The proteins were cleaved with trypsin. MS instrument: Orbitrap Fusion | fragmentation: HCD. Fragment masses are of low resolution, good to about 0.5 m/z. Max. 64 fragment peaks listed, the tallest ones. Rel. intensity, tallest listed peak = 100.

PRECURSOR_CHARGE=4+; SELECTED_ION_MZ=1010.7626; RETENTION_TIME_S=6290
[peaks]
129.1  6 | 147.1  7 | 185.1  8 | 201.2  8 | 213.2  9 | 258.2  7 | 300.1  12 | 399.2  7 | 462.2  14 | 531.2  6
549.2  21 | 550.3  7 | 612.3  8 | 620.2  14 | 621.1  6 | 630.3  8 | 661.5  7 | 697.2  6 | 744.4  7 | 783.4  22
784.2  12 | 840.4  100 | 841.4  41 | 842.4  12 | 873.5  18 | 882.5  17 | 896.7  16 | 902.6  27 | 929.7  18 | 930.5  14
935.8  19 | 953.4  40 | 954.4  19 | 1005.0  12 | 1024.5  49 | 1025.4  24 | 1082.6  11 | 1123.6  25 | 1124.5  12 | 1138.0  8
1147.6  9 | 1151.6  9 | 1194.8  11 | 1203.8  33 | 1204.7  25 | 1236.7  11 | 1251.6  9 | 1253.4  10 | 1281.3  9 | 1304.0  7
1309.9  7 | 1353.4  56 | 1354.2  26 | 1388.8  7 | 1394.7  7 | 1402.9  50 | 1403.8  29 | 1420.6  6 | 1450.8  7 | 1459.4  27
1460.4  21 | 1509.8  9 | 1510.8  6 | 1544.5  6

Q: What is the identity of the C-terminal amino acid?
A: K = lysine.

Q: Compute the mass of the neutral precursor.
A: The m/z less the proton mass (1.00728), all multiplied by 4, is 4039.021 Da.

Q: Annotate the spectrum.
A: 147.1: y1; 462.2: y3; 549.2: y4; 620.2: y5; 783.4: y6; 840.4: y7; 953.4: y8; 1024.5: y9; 1123.6: y10; 1236.7: y11; 1450.8: y13; 1082.6: y20++; 1309.9: y36+++; 201.2: b2; 630.3: b6; 661.5: b12++; 1420.6: b13; 882.5: b16++; 1203.8: b22++; 1353.4: b25++; 902.6: b25+++; 1402.9: b26++; 1459.4: b27++; 1544.5: b29++; 129.1: y1-H2O; 258.2: y2-H2O; 612.3: b6-H2O; 1194.8: b22-H2O++; 550.3: y4 M+1; 621.1: y5 M+1; 784.2: y6 M+1; 841.4: y7 M+1; 954.4: y8 M+1; 1025.4: y9 M+1; 1124.5: y10 M+1

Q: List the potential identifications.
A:
#1 ISDNTVMTTSRDVLETLGTDKQPSDVLVALGYASWEK (prob. 99%)